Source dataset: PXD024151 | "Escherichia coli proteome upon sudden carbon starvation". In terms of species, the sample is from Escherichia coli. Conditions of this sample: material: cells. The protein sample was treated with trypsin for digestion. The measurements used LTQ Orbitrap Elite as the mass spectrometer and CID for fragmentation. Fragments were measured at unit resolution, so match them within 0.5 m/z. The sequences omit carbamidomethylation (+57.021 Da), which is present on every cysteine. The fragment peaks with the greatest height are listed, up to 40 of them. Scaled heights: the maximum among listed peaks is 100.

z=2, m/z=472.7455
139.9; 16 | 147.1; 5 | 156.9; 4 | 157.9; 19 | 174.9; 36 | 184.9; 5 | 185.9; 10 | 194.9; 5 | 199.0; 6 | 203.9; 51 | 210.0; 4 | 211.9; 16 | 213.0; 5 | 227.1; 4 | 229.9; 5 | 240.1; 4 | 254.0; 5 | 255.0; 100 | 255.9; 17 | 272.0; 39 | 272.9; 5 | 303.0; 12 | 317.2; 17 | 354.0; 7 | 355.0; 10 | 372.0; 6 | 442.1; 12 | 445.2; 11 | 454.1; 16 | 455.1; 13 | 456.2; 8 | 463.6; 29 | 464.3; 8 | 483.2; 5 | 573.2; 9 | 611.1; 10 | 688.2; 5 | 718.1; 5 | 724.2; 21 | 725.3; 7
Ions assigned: 203.9 y2, 463.6 parent-H2O++, 724.2 b7-NH3, 157.9 a2, 317.2 y3, 445.2 y4, 611.1 b6-NH3, 185.9 b2, 355.0 b4-NH3, 573.2 y5, 354.0 b4-H2O, 725.3 b7-NH3 13C, 372.0 b4, 483.2 b5-NH3, 688.2 y6, 147.1 y1, 240.1 b3-NH3
Proposed peptide: QGADQQLGK (confidence 99%)
Molecular formula: C38H65N13O15 | Monoisotopic mass: 943.4723 Da | Matched intensity: 40% | Cleavages seen: 7 of 8 | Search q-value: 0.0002 | Protein match: Farnesyl diphosphate synthase (ispA, P22939) | Taxon: Escherichia coli | Precursor neutral mass: 943.476 Da | Order not shown by the fragments: Q1-G2